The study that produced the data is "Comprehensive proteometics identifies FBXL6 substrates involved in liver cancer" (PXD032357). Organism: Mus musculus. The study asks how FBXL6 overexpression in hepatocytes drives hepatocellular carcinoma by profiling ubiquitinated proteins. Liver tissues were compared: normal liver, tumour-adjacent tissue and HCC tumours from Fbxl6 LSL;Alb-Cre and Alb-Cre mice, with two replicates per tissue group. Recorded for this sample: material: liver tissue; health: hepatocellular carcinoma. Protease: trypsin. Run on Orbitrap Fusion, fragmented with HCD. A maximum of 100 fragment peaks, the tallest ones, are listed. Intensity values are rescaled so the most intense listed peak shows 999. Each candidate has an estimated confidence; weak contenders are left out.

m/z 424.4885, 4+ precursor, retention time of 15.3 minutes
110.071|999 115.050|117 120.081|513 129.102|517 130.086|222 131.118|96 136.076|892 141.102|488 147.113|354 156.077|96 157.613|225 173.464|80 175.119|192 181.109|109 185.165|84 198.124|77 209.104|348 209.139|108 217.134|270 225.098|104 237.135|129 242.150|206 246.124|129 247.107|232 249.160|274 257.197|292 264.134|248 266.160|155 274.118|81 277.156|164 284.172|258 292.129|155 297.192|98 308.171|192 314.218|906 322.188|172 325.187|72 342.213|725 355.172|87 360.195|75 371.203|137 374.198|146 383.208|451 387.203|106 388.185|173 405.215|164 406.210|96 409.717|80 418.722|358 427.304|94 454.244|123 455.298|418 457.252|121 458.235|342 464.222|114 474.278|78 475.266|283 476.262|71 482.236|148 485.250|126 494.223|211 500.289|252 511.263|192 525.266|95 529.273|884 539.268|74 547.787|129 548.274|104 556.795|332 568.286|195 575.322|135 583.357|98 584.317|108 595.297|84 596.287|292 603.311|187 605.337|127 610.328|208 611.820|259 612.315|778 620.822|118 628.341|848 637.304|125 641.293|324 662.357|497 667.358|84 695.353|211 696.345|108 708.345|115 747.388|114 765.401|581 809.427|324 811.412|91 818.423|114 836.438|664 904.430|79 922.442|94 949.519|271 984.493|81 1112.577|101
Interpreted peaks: 147.113 y1; 284.172 y2; 371.203 y3; 458.235 y4; 529.273 y5; 628.341 y6; 765.401 y7; 383.208 y7(2+); 836.438 y8; 418.722 y8(2+); 949.519 y9; 475.266 y9(2+); 1112.577 y10; 556.795 y10(2+); 620.822 y11(2+); 342.213 b2; 455.298 b3; 583.357 b4; 129.102 y1-H2O; 130.086 y1-NH3; 266.160 y2-H2O; 511.263 y5-H2O; 610.328 y6-H2O; 747.388 y7-H2O; 374.198 y7-H2O(2+); 818.423 y8-H2O; 409.717 y8-H2O(2+); 547.787 y10-H2O(2+); 611.820 y11-H2O(2+); 612.315 y11-NH3(2+); 325.187 b2-NH3; 575.322 b9-NH3(2+); 314.218 a2; 427.304 a3; 181.109 int(AH-CO); 209.104 int(AH); 209.139 int(HV-CO); 225.098 int(SH); 237.135 int(HV); 242.150 int(IQ); 249.160 int(YL-CO); 264.134 int(QY-CO); 277.156 int(YL); 292.129 int(QY); 308.171 int(AHV); 322.188 int(LAH); 405.215 int(IQY); 485.250 int(YLAH); 110.071 immonium H; 136.076 immonium Y
Proposed sequence: K(gg)VIQYLAHVASSHK (99%)
PTMs: a diglycine remnant of ubiquitin on K1; Formula: C76H123N23O21; Theoretical neutral mass: 1693.9264 Da; Precursor mass error: -0.9 ppm; Matched intensity: 66%; Cleavages seen: 12 of 13; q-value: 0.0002; Measured neutral mass: 1693.925 Da; Order not shown by the fragments: K1-V2